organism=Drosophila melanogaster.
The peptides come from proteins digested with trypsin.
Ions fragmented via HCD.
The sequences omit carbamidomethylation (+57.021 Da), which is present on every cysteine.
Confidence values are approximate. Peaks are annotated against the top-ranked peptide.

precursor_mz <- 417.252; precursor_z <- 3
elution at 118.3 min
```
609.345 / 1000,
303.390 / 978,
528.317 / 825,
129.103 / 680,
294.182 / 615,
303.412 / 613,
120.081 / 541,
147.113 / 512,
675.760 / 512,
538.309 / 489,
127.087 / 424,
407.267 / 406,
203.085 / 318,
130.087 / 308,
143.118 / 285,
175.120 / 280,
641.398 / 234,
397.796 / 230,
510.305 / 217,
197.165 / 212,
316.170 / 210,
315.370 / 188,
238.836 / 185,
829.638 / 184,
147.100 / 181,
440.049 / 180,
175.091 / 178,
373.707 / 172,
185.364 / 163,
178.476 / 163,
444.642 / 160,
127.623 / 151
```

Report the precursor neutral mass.
By the relation M = (m/z − 1.00728) × 3, M is 1248.734 Da.

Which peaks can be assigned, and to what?
- immonium F, 120.081
- y1-H2O, 129.103
- y1-NH3, 130.087
- y1, 147.113
- int. AM-CO, 175.091
- int. AM, 203.085
- y2, 294.182
- int. IAM, 316.170
- y3, 407.267
- b6-H2O, 510.305
- b6, 528.317
- y4, 538.309
- y5, 609.345
- b7, 641.398

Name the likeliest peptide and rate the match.
KALTGGIAMLFK
Posterior probability: 99%

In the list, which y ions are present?
y1, y2, y3, y4 and y5.

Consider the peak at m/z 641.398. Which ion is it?
That's b7 at m/z 641.398, in other words the first 7 residues (KALTGGI), charge 1+.